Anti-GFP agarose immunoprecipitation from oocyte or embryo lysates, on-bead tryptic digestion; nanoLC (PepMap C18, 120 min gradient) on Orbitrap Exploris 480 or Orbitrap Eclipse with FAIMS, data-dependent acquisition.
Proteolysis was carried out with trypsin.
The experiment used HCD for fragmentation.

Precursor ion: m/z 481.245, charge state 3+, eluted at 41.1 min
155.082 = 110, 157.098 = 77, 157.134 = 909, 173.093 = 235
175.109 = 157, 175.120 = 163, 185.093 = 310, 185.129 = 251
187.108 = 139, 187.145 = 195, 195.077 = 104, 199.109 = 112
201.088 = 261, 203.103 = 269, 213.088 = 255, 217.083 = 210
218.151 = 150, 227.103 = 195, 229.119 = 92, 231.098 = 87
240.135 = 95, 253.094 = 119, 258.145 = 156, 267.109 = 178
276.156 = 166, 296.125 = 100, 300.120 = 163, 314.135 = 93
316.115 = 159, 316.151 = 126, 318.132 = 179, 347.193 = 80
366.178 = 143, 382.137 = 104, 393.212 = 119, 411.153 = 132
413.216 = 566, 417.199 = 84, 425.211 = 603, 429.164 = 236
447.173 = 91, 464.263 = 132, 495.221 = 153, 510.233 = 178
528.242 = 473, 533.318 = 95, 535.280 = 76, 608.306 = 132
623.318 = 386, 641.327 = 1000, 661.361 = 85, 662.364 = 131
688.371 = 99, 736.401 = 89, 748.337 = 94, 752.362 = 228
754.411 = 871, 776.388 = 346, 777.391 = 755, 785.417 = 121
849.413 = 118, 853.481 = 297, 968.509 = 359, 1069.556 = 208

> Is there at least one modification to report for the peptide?
No, nothing to report.

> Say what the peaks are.
276.156: y2
413.216: y3
528.242: y4
641.327: y5
754.411: y6
853.481: y7
968.509: y8
1069.556: y9
535.280: y9(2+)
258.145: y2-H2O
510.233: y4-H2O
623.318: y5-H2O
736.401: y6-H2O
300.120: internal TTD-H2O
316.151: internal TDV
318.132: internal TTD
366.178: internal LDH
382.137: internal DHE
417.199: internal TTDV
447.173: internal ETTD
495.221: internal LDHE

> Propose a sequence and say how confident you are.
AAETTDVILDHEK
Reliability: firm

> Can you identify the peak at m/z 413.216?
m/z 413.216 corresponds to y3, i.e. the last 3 residues (HEK), charge 1+.